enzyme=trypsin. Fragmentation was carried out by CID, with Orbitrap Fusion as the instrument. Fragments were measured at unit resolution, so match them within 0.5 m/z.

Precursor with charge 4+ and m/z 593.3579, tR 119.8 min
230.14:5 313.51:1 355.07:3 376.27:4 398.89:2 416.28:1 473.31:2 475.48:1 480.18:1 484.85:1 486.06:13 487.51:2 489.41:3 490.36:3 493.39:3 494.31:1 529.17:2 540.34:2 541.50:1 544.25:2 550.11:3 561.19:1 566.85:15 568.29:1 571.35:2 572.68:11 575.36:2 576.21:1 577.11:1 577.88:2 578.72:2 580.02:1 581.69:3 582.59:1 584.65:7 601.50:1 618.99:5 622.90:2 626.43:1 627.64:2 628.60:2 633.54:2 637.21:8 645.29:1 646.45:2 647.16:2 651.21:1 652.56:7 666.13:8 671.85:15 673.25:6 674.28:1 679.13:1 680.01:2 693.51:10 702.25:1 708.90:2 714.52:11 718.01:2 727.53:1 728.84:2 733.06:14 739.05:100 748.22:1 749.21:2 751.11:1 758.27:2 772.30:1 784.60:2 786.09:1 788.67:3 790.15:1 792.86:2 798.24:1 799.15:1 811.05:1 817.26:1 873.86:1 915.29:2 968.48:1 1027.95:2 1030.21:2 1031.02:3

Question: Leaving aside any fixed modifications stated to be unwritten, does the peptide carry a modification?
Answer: Yes, it carries a TMT 6/10/11-plex tag on the N-terminus, a TMT 6/10/11-plex tag on K6 and a TMT 6/10/11-plex tag on K13.

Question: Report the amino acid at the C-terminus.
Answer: Lysine, symbol K.

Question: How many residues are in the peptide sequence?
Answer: 13 amino acid residues.

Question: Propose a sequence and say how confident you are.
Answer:
  [TMT6plex]-WQELEK[TMT6plex]LPLRENK[TMT6plex] | very high

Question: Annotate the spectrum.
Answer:
376.27: y1
486.06: y8 3+
490.36: y2
493.39: y6 2+
550.11: y7 2+
566.85: y10 3+
637.21: b6 2+
673.25: b3
674.28: b3 13C
693.51: b7 2+
733.06: b8-H2O 2+
915.29: b5

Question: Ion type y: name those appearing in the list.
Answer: y1, y2, y6, y7, y8 and y10.

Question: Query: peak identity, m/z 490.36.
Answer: You are looking at y2 at m/z 490.36, which corresponds to the last 2 residues (NK), charge 1+.

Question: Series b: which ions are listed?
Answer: b3, b5, b6 and b7.

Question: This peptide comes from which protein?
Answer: TRIO and F-actin-binding protein (TRIOBP, Q9H2D6), residues 2030 to 2042.